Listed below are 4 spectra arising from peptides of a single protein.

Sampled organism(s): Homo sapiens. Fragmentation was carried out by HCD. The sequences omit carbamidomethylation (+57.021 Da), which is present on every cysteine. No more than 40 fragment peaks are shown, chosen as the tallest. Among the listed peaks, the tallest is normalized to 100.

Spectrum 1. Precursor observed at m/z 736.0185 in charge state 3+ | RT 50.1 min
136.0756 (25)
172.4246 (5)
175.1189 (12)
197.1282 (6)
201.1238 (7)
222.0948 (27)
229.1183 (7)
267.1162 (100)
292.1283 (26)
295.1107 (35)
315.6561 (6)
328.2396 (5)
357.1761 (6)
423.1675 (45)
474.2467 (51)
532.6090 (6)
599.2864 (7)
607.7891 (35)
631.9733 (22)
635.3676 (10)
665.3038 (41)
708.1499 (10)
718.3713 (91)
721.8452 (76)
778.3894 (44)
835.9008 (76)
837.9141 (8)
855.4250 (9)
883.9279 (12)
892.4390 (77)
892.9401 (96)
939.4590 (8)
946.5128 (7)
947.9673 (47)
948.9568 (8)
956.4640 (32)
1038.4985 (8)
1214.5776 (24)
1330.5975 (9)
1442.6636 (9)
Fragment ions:
136.0756: immonium Y
175.1189: y1
229.1183: y4-17(2+)
267.1162: a2
292.1283: int. YQ
295.1107: b2
357.1761: int. QLD
423.1675: b3
474.2467: y4
599.2864: y11-17(2+)
607.7891: y11(2+)
665.3038: y12(2+)
718.3713: y6
721.8452: y13(2+)
778.3894: y14(2+)
835.9008: y15(2+)
855.4250: y7
883.9279: y16-17(2+)
892.4390: y16(2+)
892.9401: y16(2+) 13C
947.9673: y17-17(2+)
956.4640: y17(2+)
1214.5776: y11
1442.6636: y13
Proposed peptides:
* MYQLDILDTSGNHPFPAMR, probability 99%

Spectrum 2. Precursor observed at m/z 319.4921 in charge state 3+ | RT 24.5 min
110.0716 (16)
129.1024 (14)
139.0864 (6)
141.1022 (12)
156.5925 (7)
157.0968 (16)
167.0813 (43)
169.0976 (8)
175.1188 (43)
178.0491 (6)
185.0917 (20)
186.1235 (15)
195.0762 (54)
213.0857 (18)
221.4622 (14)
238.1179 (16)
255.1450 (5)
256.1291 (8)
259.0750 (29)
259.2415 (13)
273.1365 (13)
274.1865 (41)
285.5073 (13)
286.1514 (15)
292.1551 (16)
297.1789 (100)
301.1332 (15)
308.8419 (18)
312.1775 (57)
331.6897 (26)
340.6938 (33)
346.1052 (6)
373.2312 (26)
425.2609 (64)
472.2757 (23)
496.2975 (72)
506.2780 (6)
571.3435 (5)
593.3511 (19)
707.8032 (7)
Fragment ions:
110.0716: immonium H
141.1022: int. PA-28
156.5925: y2(2+)
157.0968: int. SP-28
167.0813: int. SP-18
169.0976: int. PA
175.1188: y1
185.0917: int. SP
213.0857: b2-64
238.1179: int. SPA-18
256.1291: int. SPA
259.0750: b2-18
297.1789: y5(2+)
312.1775: y2
331.6897: y6-18(2+)
340.6938: y6(2+)
346.1052: b3-18
425.2609: y3
496.2975: y4
593.3511: y5
Proposed peptides:
* EM[+15.9949]SPALHR, probability 99%

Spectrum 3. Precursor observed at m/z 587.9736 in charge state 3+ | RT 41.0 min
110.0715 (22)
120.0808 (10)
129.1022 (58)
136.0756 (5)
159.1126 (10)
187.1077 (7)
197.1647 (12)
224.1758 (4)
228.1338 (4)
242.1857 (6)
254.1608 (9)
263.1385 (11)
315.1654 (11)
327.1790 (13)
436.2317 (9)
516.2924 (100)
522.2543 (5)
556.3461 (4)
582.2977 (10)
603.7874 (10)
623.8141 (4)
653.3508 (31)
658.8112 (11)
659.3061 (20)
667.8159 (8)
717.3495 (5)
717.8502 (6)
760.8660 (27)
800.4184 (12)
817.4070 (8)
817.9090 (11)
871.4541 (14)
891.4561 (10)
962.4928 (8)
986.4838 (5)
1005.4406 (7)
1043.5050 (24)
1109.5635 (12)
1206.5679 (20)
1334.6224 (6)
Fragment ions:
110.0715: immonium H
120.0808: immonium F
136.0756: immonium Y
159.1126: int. SV-28
187.1077: int. SV
224.1758: b2-18
228.1338: int. VQ
242.1857: b2
254.1608: int. PR
263.1385: y2
315.1654: int. SVQ
327.1790: y5(2+)
436.2317: y7(2+)
516.2924: y4
522.2543: y9(2+)
556.3461: b5
582.2977: precursor-17(3+)
603.7874: y10(2+)
623.8141: b11(2+)
653.3508: y5
658.8112: y11-18(2+)
659.3061: y11-17(2+)
667.8159: y11(2+)
717.3495: y12(2+)
717.8502: y12(2+) 13C
760.8660: y13(2+)
800.4184: y6
817.4070: y14(2+)
817.9090: y14(2+) 13C
871.4541: y7
891.4561: b8
962.4928: b9
986.4838: y8
1043.5050: y9
1109.5635: b10
1206.5679: y10
1334.6224: y11
Proposed peptides:
* KISVQYGDAFHPRPF, probability 99%

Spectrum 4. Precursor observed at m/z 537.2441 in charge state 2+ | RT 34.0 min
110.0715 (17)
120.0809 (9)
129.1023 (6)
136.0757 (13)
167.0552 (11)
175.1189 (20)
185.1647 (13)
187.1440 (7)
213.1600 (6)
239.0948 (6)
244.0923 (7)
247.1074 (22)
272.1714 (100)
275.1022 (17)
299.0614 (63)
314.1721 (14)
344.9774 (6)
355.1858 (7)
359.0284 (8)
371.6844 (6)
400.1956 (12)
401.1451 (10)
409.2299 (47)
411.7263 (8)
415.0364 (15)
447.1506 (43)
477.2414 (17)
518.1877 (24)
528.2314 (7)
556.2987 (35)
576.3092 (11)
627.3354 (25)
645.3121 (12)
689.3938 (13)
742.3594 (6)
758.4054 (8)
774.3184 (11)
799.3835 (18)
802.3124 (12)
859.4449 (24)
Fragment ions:
110.0715: immonium H
120.0809: immonium F
136.0757: immonium Y
175.1189: y1
244.0923: int. GDA
247.1074: a2
272.1714: y2
275.1022: b2
314.1721: y5(2+)
371.6844: y6(2+)
400.1956: y7(2+)
409.2299: y3
447.1506: b4
518.1877: b5
556.2987: y4
627.3354: y5
742.3594: y6
774.3184: a7
799.3835: y7
802.3124: b7
Proposed peptides:
* [-17.0265]-QYGDAFHPR, probability 99%

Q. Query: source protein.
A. GTP-binding protein Rhes (RASD2, Q96D21).

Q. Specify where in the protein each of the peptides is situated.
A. MYQLDILDTSGNHPFPAMR (66-84), EMSPALHR (195-202), KISVQYGDAFHPRPF (203-217), QYGDAFHPR (207-215).

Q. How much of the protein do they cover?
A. 42 of 266 residues covered (16%).